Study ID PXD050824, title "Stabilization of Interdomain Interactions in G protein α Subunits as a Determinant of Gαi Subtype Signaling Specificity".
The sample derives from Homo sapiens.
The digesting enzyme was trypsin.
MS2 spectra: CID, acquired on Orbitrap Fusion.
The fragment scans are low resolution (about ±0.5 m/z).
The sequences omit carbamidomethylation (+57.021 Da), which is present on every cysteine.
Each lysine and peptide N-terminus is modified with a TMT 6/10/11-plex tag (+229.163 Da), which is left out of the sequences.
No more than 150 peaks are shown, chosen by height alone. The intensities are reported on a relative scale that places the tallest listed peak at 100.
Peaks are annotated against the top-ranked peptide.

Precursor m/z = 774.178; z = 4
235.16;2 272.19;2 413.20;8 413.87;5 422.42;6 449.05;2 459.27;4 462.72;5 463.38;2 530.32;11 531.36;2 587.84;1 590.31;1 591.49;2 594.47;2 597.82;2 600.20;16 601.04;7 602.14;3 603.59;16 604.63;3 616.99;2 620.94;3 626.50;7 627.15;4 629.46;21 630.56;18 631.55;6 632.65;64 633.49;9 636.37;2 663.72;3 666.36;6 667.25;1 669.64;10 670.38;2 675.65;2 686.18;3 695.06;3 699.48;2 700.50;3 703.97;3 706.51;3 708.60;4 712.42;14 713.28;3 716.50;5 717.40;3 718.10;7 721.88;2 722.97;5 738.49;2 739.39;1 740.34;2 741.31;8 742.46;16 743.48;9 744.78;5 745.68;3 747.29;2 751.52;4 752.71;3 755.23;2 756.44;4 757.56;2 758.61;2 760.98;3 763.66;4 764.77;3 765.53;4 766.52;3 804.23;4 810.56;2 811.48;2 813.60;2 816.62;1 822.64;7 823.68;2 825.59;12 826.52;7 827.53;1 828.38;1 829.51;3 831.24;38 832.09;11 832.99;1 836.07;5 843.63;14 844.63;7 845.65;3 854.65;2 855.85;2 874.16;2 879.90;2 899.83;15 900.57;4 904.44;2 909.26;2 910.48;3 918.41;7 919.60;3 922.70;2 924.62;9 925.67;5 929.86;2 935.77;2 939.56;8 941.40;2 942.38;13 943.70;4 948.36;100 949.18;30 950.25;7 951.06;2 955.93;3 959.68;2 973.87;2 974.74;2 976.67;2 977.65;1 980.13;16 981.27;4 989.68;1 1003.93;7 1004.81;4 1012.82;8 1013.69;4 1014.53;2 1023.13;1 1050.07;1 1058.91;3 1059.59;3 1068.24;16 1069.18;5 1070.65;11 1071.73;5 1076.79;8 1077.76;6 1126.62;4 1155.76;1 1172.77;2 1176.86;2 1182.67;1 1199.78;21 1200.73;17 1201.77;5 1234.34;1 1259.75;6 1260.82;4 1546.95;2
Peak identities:
629.46  y3 +KPR
716.50  y4 +S
829.51  y5 +I
976.67  y6 +F
1259.75  y8 +PW
831.24  y12^2+
899.83  y13^2+ +H
600.20  y13^3+
948.36  y14^2+ +P
632.65  y14^3+
1076.79  y16^2+ +QE
459.27  b2 +TQ
530.32  b3 +A
742.46  b5 +VL
843.63  b6 +T
1070.65  b8 +VQ
1199.78  b9 +E
1059.59  b17^2+
825.59  b6-18
924.62  b7-18
531.36  b3 isotope
743.48  b5 isotope
844.63  b6 isotope
977.65  y6 isotope
1071.73  b8 isotope
1200.73  b9 isotope
1260.82  y8 isotope
Peptide call: TQAVLTVQEPHDGTQPWFISKPR
Estimated probability: 0.99
Next best: none
Mods: only the fixed ones
Molecular formula: C135[13C]8H223N35[15N]2O39
Share of listed intensity explained: 45%
Bond coverage: 14 of 22
Protein: Myosin light chain kinase, smooth muscle (MYLK, Q15746)
Position in protein: 706-728
Precursor neutral mass: 3092.683 Da
Residues whose order the peaks leave open: T1-Q2, V4-L5, D12-Q15, P16-W17, K21-R23